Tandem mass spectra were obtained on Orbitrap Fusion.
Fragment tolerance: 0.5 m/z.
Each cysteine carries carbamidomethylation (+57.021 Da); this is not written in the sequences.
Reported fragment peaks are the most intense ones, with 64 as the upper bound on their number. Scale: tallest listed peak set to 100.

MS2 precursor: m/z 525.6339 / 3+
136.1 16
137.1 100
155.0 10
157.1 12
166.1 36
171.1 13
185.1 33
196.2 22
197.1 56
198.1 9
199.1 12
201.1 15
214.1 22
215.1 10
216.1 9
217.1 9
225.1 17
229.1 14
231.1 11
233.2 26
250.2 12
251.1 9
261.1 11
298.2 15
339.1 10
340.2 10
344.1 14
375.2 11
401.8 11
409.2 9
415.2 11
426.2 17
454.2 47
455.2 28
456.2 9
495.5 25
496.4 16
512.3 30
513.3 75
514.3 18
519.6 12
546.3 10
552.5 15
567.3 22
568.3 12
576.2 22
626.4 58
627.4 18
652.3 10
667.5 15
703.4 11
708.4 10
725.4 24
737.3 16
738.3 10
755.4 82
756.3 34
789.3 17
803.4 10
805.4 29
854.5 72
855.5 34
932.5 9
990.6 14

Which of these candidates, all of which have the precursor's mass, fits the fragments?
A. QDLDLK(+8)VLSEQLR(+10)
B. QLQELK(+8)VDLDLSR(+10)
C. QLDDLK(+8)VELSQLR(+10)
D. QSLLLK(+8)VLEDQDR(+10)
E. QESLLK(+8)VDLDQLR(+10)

QLDDLK(+8)VELSQLR(+10), listed as C. b and y ions matched: 9 for A, 6 for B, 12 for C, 4 for D and 4 for E.

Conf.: near certain
Explained peaks: 185.1 [y1], 298.2 [y2], 426.2 [y3], 513.3 [y4], 626.4 [y5], 755.4 [y6], 854.5 [y7], 990.6 [y8], 552.5 [y9^2+], 667.5 [y11^2+], 225.1 [b2-NH3], 454.2 [b4-H2O], 567.3 [b5-H2O], 703.4 [b6-H2O], 214.1 [a2], 519.6 [prec-H2O^3+], 514.3 [y4 isotope], 627.4 [y5 isotope], 756.3 [y6 isotope], 855.5 [y7 isotope]